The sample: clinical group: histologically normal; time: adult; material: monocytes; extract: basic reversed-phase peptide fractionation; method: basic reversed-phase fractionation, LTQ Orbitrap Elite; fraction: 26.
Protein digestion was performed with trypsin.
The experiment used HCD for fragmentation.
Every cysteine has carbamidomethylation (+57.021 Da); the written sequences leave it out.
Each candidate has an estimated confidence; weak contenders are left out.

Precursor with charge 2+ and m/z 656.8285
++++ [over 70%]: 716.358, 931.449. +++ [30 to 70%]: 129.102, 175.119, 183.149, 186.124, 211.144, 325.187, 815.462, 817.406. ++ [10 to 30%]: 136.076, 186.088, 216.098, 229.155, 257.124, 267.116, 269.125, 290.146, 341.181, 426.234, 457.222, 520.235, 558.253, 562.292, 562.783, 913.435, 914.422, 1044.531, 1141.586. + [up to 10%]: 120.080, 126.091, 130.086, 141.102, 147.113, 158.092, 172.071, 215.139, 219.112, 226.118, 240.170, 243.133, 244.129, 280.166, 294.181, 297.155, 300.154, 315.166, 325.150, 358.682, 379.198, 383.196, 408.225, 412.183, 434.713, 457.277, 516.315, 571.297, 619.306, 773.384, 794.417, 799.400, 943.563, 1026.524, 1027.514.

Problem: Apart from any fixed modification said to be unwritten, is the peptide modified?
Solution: Yes. To report: carbamylation on the N-terminus.

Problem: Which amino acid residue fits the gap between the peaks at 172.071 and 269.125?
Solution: Taking the difference yields 97.054, in agreement with proline (P), residue mass 97.053.

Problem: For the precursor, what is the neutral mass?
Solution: With 1.00728 as the proton mass, (m/z − 1.00728) × 2 = 1311.642 Da.

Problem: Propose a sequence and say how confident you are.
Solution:
1) (+43.01)-GAPLNTPVTEDR | 99%

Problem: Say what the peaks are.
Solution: 175.119 = y1, 290.146 = y2, 520.235 = y4, 619.306 = y5, 716.358 = y6, 358.682 = y6++, 817.406 = y7, 931.449 = y8, 1044.531 = y9, 1141.586 = y10, 571.297 = y10++, 172.071 = b2, 269.125 = b3, 158.092 = y1-NH3, 799.400 = y7-H2O, 913.435 = y8-H2O, 914.422 = y8-NH3, 457.222 = y8-H2O++, 1026.524 = y9-H2O, 1027.514 = y9-NH3, 562.292 = y10-H2O++, 562.783 = y10-NH3++, 183.149 = int PL-CO, 211.144 = int PL, 216.098 = int NT, 325.187 = int PLN, 426.234 = int PLNT

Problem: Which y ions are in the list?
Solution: y1, y2, y4, y5, y6, y7, y8, y9 and y10.

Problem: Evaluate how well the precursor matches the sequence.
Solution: Expected m/z 656.8282; deviation +0.4 ppm.